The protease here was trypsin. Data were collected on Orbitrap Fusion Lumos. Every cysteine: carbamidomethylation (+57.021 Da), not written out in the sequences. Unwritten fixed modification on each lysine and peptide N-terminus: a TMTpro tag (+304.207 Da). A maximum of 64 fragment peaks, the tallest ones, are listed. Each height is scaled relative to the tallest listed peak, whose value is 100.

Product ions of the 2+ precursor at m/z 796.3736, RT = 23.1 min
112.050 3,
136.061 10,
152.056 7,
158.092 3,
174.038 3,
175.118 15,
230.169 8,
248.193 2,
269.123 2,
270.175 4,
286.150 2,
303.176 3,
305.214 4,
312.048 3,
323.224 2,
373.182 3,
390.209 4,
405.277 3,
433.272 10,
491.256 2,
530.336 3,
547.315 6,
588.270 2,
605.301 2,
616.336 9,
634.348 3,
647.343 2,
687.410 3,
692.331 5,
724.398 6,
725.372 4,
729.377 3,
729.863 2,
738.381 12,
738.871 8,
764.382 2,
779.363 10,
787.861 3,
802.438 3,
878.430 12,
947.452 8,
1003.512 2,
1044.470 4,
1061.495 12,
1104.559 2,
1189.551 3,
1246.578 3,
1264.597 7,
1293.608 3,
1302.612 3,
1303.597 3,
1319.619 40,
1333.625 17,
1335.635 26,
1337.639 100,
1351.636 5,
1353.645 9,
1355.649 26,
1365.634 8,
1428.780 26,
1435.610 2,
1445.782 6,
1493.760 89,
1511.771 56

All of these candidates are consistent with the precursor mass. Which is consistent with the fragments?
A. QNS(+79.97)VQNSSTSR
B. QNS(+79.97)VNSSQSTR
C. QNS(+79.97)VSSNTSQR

Answer: C
The number of matched b and y ions is 5 for A, 6 for B and 10 for C.

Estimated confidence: 0.99
Interpreted peaks:
  158.092 y1-NH3
  175.118 y1
  286.150 y2-NH3
  303.176 y2
  305.214 tag ion
  373.182 y3-NH3
  390.209 y3
  405.277 a1
  433.272 b1
  491.256 y4
  547.315 b2
  588.270 y5-NH3
  605.301 y5
  616.336 b3-H3PO4
  692.331 y6
  779.363 y7
  787.861 prec-NH3²⁺
  802.438 b5-H3PO4
  878.430 y8
  947.452 y9-H3PO4
  1003.512 b7-H3PO4
  1061.495 y10-H3PO4
  1104.559 b8-H3PO4